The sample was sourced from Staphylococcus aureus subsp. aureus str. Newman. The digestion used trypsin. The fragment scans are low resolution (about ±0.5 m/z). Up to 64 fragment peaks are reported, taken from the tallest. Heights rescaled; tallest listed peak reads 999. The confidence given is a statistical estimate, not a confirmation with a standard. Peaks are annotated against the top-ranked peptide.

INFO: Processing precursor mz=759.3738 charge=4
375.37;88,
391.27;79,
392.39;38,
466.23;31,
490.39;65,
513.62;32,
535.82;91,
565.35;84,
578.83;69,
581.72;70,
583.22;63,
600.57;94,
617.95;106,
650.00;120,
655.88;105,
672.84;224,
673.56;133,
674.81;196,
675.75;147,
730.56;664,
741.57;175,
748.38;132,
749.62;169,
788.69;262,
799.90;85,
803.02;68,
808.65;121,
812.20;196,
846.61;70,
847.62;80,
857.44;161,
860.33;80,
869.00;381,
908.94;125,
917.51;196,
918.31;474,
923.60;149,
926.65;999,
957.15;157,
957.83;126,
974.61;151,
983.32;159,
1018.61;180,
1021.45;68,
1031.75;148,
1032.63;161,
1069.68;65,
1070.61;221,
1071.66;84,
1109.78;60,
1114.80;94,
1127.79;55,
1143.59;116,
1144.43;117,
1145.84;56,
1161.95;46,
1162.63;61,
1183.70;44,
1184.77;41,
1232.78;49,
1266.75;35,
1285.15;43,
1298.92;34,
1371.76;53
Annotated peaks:
466.23 y4
565.35 y5
749.62 y7
375.37 y7++
730.56 y13++
812.20 y14++
869.00 y15++
926.65 y16++
983.32 y17++
655.88 y17+++
808.65 b7
923.60 b8
1070.61 b9
1183.70 b10
1298.92 b11
788.69 b13++
1143.59 b19++
1285.15 b22++
857.44 b22+++
803.02 y14-H2O++
535.82 b9++ or y14-H2O+++
650.00 b11++ or y17-H2O+++
1071.66 b9 iso1
1184.77 b10 iso1
Peptide: DINK(+8.01)DTIDFIDNYDGNER(+10.01)EPSVLPAR(+10.01)
Est. probability: 90%
Chemical formula: C111[13C]18H200N26[15N]10O47
Monoisotopic mass: 3033.4674 Da
Intensity explained: 50%
Bonds covered: 10 of 25
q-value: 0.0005
Observed mass: 3033.466 Da
Residues whose order the peaks leave open: D1-I7, D14-E19, P20-S21, L23-R26